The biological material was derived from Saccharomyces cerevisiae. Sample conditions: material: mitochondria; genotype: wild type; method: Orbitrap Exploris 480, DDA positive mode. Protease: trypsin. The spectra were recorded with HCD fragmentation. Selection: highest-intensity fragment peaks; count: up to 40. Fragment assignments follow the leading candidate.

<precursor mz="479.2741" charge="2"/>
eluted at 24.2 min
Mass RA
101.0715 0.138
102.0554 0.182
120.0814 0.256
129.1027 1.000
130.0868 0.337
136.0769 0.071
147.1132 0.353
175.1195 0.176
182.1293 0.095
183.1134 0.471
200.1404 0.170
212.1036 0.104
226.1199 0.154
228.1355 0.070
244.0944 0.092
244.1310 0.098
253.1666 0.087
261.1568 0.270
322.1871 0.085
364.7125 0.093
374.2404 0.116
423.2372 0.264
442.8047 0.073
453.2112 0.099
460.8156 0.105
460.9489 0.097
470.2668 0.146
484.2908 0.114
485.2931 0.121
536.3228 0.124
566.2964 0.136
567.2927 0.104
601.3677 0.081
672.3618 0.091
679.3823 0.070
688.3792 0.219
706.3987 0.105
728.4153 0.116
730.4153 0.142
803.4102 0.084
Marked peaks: 129.1027 -> y1-H2O, 147.1132 -> y1, 130.0868 -> y1-NH3, 261.1568 -> y2, 102.0554 -> imm. E, 200.1404 -> a2, 470.2668 -> prec-H2O 2+, 730.4153 -> y6, 101.0715 -> a1, 566.2964 -> b5-H2O, 374.2404 -> y3, 453.2112 -> b4-H2O, 244.1310 -> y2-NH3, 601.3677 -> y5, 679.3823 -> b6-H2O, 228.1355 -> b2
Call: QVENLLNK [high]
Error: +4.7 ppm
Intensity explained: 51%
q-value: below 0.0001
Source protein: Phenylalanine--tRNA ligase, mitochondrial (MSF1, P08425)
Location: 200-207
Measured neutral mass: 956.534 Da
Residues whose order the peaks leave open: Q1-V2, N4-L5